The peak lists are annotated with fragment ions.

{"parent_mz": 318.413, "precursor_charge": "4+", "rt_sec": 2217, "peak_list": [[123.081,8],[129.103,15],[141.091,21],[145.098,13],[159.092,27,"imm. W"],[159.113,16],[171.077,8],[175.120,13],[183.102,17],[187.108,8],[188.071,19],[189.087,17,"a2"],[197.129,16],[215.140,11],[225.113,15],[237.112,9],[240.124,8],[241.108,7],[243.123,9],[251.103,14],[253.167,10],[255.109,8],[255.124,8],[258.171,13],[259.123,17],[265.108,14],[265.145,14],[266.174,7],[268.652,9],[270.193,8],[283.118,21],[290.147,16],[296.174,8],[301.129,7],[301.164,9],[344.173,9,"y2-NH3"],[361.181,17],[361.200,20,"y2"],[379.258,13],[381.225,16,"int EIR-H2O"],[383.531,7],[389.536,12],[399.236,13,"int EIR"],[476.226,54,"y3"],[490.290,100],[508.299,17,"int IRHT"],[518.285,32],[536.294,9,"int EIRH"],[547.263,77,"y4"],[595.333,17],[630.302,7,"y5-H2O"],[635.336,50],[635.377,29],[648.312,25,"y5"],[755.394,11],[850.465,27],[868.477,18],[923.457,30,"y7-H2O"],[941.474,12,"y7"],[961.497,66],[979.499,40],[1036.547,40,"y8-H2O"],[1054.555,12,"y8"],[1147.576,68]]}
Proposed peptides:
#1 SEIRHTADRW, 99%
Elemental formula: C54H83N19O17 | Intensity explained: 30% | Protein's organism: Homo sapiens | Neutral mass: 1269.623 Da | Residues whose order the peaks leave open: S1-E2, R4-H5, R9-W10

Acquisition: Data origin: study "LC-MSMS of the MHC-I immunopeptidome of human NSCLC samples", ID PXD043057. Sample species: Homo sapiens. Take into account that no protease digestion was applied to these peptides. The spectra were recorded on orbitrap.